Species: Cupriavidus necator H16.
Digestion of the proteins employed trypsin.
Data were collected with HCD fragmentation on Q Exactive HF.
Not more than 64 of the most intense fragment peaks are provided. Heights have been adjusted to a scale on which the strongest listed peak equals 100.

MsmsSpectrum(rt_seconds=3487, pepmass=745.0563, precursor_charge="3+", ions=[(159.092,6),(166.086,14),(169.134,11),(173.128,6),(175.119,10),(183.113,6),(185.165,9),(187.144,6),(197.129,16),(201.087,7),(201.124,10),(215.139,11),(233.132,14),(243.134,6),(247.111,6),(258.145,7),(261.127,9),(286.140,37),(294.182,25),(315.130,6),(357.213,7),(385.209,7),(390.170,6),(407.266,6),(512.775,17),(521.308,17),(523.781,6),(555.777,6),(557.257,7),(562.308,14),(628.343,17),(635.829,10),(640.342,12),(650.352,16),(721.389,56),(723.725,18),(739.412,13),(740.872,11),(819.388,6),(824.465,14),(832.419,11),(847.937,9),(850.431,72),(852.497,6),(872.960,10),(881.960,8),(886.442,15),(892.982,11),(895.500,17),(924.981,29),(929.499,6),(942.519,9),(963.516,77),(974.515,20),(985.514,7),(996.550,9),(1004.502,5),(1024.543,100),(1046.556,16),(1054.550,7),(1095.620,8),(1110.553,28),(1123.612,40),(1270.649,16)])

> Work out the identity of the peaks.
y2 = 294.182 | y3 = 407.266 | y4 = 521.308 | y5 = 650.352 | y6 = 721.389 | y7 = 850.431 | y8 = 963.516 | y9 = 1110.553 | y9^2 = 555.777 | y16^2 = 924.981 | y17^2 = 974.515 | b3 = 286.140 | b4 = 385.209 | b6 = 628.343 | b8 = 824.465 | b9 = 895.500 | b10 = 1024.543 | b10^2 = 512.775 | b11 = 1123.612 | b11^2 = 562.308 | b12 = 1270.649 | b12^2 = 635.829 | y7-H2O = 832.419 | y9-CH4SO = 1046.556 | y9-CH4SO^2 = 523.781 | y15-NH3^2 = 872.960 | y16-CH4SO^2 = 892.982 | y17-CH4SO^2 = 942.519 | a3 = 258.145 | a4 = 357.213 | a10 = 996.550 | a11 = 1095.620 | precursor-CH4SO^3 = 723.725 | internal-PV-CO = 169.134 | internal-PV = 197.129 | internal-AE = 201.087 | internal-LE-CO = 215.139 | internal-M[+15.9949]L-CO = 233.132 | internal-LE = 243.134 | internal-VM[+15.9949] = 247.111 | internal-M[+15.9949]L = 261.127 | internal-AEN = 315.130 | internal-M[+15.9949]LE = 390.170

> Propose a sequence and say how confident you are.
GDLVSRPVAEVM[+15.9949]LEAENLFK
Certainty: near certain

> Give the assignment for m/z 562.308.
The peak at m/z 562.308 is assigned to b11^2, which represents the first 11 residues (GDLVSRPVAEV), charge 2+.